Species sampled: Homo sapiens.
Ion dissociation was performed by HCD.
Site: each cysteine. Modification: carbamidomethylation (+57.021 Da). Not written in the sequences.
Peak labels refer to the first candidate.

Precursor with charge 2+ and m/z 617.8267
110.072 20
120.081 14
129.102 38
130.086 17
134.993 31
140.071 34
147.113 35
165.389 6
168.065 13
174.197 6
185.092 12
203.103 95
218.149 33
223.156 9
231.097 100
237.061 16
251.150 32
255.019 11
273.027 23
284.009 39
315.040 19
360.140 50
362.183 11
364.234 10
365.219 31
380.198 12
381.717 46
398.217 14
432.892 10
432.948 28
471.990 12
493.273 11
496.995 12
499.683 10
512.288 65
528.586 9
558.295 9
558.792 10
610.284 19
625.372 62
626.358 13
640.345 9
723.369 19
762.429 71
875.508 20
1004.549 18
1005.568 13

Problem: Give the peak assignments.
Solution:
ion	m/z
y1	147.113
y2	218.149
y3	365.219
y4	512.288
y5	625.372
y6	762.429
y6^2	381.717
y7	875.508
y8	1004.549
b2	231.097
b3	360.140
b5	610.284
b6	723.369
b6^2	362.183
y1-H2O	129.102
y1-NH3	130.086
y9-H2O^2	558.295
y9-NH3^2	558.792
a2	203.103
internal IH-CO	223.156
internal IH	251.150
internal IHL	364.234
internal HLF	398.217
internal EIHL	493.273
immonium H	110.072
immonium F	120.081

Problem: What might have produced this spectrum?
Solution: TEEIHLFFAK
Assignment confidence: 99%
Also possible: none close